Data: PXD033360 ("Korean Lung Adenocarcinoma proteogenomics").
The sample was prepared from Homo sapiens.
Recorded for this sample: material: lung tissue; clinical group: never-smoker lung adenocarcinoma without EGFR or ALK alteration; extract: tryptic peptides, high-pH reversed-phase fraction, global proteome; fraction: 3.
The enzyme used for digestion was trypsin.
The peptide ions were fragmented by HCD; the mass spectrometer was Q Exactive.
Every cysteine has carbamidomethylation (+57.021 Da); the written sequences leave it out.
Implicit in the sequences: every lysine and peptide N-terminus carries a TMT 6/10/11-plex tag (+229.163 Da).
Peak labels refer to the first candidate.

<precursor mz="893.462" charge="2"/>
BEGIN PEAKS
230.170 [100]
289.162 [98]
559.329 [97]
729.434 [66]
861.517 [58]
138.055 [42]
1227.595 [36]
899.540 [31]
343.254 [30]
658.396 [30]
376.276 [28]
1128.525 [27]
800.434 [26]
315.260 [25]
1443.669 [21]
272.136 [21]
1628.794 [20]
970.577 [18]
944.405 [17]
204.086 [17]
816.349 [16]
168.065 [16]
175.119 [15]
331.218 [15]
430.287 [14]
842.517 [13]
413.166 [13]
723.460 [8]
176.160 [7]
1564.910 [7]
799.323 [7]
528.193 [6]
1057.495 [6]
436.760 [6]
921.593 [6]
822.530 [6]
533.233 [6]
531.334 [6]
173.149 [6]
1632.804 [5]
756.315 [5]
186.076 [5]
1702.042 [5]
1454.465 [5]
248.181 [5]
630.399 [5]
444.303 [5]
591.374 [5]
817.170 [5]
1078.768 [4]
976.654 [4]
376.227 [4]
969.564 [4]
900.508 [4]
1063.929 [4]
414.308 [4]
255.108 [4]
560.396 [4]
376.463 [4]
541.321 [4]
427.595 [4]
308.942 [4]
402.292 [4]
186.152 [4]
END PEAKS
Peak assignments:
y1+ +R: 175.119
y2+ +N: 289.162
y4+ +ED: 533.233
y7+ +PGE: 816.349
y9+ +GA: 944.405
y10+ +I: 1057.495
y11+ +A: 1128.525
y12+ +V: 1227.595
y14+ +TD: 1443.669
b1+ +L: 343.254
b2+ +T: 444.303
b3+ +D: 559.329
b4+ +V: 658.396
b5+ +A: 729.434
b6+ +I: 842.517
b7+ +G: 899.540
b8+ +A: 970.577
y2-NH3+: 272.136
y7-NH3+: 799.323
b3-H2O+: 541.321
a1+: 315.260
a3+: 531.334
a4+: 630.399
int PGEE: 413.166
int PGEED: 528.193
tag ion: 230.170
Best candidate: LTDVAIGAPGEEDNR (secure)
Modified residues: only the fixed ones
Formula: C72[13C]4H125N20[15N]O28
Intensity explained: 66%
Bonds covered: 11 of 14
Protein match: Integrin alpha-M (ITGAM, P11215)